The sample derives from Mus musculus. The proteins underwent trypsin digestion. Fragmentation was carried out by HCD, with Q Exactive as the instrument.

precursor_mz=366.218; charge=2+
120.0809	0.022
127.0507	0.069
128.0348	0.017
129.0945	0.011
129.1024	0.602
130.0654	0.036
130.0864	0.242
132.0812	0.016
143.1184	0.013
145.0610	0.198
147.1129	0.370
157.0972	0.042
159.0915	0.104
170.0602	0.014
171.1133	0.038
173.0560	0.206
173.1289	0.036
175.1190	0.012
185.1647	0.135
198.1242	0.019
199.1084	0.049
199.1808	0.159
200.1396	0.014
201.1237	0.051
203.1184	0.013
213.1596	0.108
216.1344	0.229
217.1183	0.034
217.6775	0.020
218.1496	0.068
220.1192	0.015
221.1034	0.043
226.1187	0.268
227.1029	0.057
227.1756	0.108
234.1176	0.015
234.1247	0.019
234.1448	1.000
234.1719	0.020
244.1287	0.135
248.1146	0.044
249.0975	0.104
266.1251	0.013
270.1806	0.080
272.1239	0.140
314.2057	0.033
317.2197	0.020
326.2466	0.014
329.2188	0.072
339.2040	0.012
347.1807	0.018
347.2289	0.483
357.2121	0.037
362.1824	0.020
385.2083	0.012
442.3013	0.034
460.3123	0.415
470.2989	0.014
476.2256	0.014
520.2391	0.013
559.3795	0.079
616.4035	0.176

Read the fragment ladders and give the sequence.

The uncharged mass of the precursor at m/z 366.218 (2+) is 730.421 Da.

Stepping through the y ions from the C-terminus, beginning from water plus a proton (19.018):
y1 147.1129: +128.0951 = K
y2 234.1448: +87.0319 = S
y3 347.2289: +113.0841 = L/I
y4 460.3123: +113.0834 = L/I
y5 559.3795: +99.0672 = V
y6 616.4035: +57.0240 = G
End of the y ladder to MH+: 115.03 = tentatively D

b series from the N-terminal end, starting value H+ (1.007):
b2 173.0560: +172.0487 = a mass that would fit D + G
b3 272.1239: +99.0679 = V
b4 385.2083: +113.0844 = L/I
Subtracting water and the last b ion from MH+: 328.21 = unidentified residues

Result: [115.03 Da]GVLLSK, incomplete where a mass is shown. I and L are not distinguished.

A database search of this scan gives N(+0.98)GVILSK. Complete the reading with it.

115.03: N(+0.98), 115.027 by calculation
Total: 730.423 Da calculated, 730.421 Da from the precursor.

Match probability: 99%
Matched peaks:
| m/z | ion |
|---|---|
| 147.1129 | y1 +K |
| 234.1448 | y2 +S |
| 347.2289 | y3 +L |
| 460.3123 | y4 +I |
| 559.3795 | y5 +V |
| 616.4035 | y6 +G |
| 173.0560 | b2 +N(+0.98)G |
| 272.1239 | b3 +V |
| 385.2083 | b4 +I |
| 129.1024 | y1-H2O |
| 130.0864 | y1-NH3 |
| 216.1344 | y2-H2O |
| 217.1183 | y2-NH3 |
| 329.2188 | y3-H2O |
| 442.3013 | y4-H2O |
| 145.0610 | a2 |
| 244.1287 | a3 |
| 357.2121 | prec-H2O++ |
| 157.0972 | internal GV |
| 173.1289 | internal LS-CO |
| 185.1647 | internal VI-CO |
| 199.1808 | internal IL-CO |
| 201.1237 | internal LS |
| 213.1596 | internal VI |
| 227.1756 | internal IL |
| 270.1806 | internal GVI |
| 314.2057 | internal ILS |
| 326.2466 | internal VIL |